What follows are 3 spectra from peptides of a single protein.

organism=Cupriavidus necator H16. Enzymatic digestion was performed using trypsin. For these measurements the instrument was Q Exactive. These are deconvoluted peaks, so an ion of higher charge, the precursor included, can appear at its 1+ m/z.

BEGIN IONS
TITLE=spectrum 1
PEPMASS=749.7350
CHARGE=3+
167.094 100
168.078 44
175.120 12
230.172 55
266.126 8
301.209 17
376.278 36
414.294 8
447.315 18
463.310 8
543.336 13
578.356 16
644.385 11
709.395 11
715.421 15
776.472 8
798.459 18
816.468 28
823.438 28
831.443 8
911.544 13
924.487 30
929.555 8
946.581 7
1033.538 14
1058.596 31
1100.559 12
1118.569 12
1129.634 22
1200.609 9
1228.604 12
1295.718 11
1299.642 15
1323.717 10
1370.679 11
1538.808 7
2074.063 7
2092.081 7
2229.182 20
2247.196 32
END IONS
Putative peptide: (+229.16)-ALETATIEAH(+57.02)TNMMAK(+229.16)
Estimated confidence: 0.90
Interpreted peaks: 230.172 is tag ion, 266.126 is internal AH(+57.02), 301.209 is b1, 376.278 is y1, 414.294 is b2, 447.315 is y2, 543.336 is b3, 578.356 is y3, 644.385 is b4, 709.395 is y4, 715.421 is b5, 798.459 is b6-H2O, 816.468 is b6, 823.438 is y5, 911.544 is b7-H2O, 924.487 is y6, 929.555 is b7, 1058.596 is b8, 1100.559 is y7-H2O, 1118.569 is y7, 1129.634 is b9, 1295.718 is a10, 1323.717 is b10, 1538.808 is b12, 2247.196 is p

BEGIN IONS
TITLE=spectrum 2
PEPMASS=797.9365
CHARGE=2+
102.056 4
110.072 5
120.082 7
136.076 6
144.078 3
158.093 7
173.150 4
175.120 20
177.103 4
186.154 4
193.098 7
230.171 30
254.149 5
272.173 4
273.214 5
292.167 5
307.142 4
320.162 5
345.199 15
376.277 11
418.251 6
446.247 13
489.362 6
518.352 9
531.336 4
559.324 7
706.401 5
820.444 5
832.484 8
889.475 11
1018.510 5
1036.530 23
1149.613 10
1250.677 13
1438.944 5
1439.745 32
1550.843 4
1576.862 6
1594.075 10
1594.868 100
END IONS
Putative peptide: (+229.16)-DTIFGGSELLSAR
Estimated confidence: 0.99
Interpreted peaks: 102.056 is E immonium, 120.082 is F immonium, 158.093 is y1-NH3, 175.120 is y1, 230.171 is tag ion, 345.199 is b1, 418.251 is a2, 446.247 is b2, 531.336 is a3, 706.401 is b4, 820.444 is b6, 889.475 is y9, 1018.510 is b8-H2O, 1149.613 is b9, 1250.677 is y12, 1594.868 is p

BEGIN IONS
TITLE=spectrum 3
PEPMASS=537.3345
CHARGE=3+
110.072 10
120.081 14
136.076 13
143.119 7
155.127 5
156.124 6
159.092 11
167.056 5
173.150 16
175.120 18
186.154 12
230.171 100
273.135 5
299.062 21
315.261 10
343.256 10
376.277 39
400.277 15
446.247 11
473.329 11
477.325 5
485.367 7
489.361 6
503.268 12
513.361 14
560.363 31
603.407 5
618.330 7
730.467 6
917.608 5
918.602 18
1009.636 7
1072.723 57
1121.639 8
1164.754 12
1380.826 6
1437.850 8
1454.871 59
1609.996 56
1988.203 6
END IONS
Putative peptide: (+229.16)-TDGK(+229.16)FNIK(+229.16)
Estimated confidence: 0.99
Interpreted peaks: 120.081 is F immonium, 230.171 is tag ion, 376.277 is y1, 446.247 is b2, 489.361 is y2, 503.268 is b3, 603.407 is y3, 1121.639 is b6, 1164.754 is y6, 1609.996 is p

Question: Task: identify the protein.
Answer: ABC transporter substrate-binding protein (H16_A3688, Q0K5H6).

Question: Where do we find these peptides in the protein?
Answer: DTIFGGSELLSAR (62-74), TDGKFNIK (79-86), ALETATIEAHTNMMAK (281-296).

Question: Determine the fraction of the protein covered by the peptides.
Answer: 37 of 378 residues, which is 10%.